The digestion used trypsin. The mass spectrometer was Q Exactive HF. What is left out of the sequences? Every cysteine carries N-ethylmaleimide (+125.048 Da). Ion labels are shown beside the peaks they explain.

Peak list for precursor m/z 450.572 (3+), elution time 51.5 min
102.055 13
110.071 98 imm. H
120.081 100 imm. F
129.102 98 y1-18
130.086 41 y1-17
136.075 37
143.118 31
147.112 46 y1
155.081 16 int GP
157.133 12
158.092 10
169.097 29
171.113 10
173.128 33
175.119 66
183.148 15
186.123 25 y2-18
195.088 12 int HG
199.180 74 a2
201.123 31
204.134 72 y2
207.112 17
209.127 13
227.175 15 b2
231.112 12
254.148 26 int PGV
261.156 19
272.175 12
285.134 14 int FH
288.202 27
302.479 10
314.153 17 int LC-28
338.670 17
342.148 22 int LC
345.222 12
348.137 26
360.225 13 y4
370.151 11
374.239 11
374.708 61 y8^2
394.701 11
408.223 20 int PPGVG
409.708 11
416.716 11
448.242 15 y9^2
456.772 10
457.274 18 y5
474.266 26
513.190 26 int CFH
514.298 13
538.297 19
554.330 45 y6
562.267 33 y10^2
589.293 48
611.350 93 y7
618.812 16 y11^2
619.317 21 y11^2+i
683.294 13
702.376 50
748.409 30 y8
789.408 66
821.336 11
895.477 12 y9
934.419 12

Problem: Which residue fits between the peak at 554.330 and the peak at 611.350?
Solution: The separation is 57.020, consistent with glycine (G) at residue mass 57.021.

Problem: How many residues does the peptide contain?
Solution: The peptide has 12 residues.

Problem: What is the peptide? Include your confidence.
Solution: ILCFHGPPGVGK - very strong

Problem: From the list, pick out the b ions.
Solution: b2.

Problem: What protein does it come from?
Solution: Lon protease homolog, mitochondrial (Lonp1, Q924S5), residues 508 to 519.